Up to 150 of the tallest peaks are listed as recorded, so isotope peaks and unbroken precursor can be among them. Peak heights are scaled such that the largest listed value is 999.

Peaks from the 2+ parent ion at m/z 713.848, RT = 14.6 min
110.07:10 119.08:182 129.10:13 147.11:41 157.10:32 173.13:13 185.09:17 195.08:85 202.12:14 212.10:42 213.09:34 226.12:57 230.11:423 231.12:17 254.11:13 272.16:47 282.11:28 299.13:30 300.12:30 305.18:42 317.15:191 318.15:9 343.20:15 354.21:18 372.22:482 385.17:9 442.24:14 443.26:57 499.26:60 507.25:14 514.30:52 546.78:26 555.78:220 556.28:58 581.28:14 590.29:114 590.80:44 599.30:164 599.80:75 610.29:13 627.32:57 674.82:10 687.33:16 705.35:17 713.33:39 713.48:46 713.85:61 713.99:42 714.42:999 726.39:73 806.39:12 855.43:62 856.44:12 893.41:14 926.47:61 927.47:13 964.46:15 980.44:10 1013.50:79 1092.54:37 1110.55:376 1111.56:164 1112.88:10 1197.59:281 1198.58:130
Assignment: TQSPSAEVQGHSAK (prob. 99%)
PTMs: none; Chemical formula: C58H95N19O23; Calculated monoisotopic mass: 1425.6848 Da; Matched intensity: 58%; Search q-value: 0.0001; Neutral mass: 1425.681 Da
Identified fragments:
imm. H: 110.07
y1-H2O: 129.10
y1: 147.11
SP-CO internal: 157.10
SP internal: 185.09
a2: 202.12
b2-H2O: 212.10
b2-NH3: 213.09
b2: 230.11
b2 iso1: 231.12
b3-H2O: 299.13
b3-NH3: 300.12
y3: 305.18
b3: 317.15
b3 iso1: 318.15
PSAE internal: 385.17
y4: 442.24
y5: 499.26
y10^2: 507.25
y11-H2O^2: 546.78
y11^2: 555.78
y11^2 iso1: 556.28
y12-H2O^2: 590.29
y12-H2O^2 iso1: 590.80
y12^2: 599.30
y12^2 iso1: 599.80
y6-NH3: 610.29
y6: 627.32
p^2: 713.85
y7: 726.39
y8: 855.43
y8 iso1: 856.44
y9: 926.47
y9 iso1: 927.47
y10: 1013.50
y11-H2O: 1092.54
y11: 1110.55
y11 iso1: 1111.56
y12: 1197.59
y12 iso1: 1198.58

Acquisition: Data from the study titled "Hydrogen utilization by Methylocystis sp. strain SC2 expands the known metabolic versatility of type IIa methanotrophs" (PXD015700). Source species: Methylocystis hydrogenophila. Cleaved with trypsin. Acquisition was done on Q Exactive.